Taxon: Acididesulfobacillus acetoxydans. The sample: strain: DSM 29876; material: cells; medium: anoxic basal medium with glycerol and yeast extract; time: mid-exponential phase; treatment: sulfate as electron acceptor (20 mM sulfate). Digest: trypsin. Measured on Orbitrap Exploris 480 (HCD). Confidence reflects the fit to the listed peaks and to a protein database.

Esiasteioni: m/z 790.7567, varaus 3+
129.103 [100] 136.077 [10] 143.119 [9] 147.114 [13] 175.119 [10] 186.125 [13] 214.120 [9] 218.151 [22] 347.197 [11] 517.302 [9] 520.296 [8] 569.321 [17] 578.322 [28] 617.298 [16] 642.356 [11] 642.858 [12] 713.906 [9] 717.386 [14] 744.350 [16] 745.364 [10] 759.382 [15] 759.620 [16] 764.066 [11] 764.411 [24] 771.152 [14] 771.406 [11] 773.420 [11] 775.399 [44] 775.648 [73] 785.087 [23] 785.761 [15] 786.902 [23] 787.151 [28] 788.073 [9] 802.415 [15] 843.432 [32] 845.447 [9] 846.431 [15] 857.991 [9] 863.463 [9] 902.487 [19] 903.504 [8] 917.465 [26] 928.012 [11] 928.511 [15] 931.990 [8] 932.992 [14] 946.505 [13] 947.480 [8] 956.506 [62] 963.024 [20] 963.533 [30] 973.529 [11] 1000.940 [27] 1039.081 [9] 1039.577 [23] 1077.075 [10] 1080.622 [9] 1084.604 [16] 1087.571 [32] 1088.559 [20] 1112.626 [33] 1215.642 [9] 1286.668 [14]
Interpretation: AAGMARADVLKAQGLAEAEAVEAK
Probability: 0.99
Elemental formula: C100H172N30O34S
Explained intensity: 42%
Bonds covered: 13 of 23
Protein: Flotillin, C-terminal domain protein (DEACI_0823, A0A8S0WWC2)
Order not shown by the fragments: A1-D8, G14-L15, A18-E19, A20-V21
Peak assignments:
129.103 y1-18
956.506 b10
843.432 b9
1087.571 y11
578.322 b12^2+
917.465 y9
785.087 parent-17^3+
218.151 y2
569.321 b12-18^2+
744.350 b8
1084.604 b11
928.511 a10
846.431 y8
1286.668 y13
717.386 y7
147.114 y1
642.858 b13^2+ 13C
347.197 y3
642.356 b13^2+
1077.075 b22^2+
1215.642 y12
517.302 y5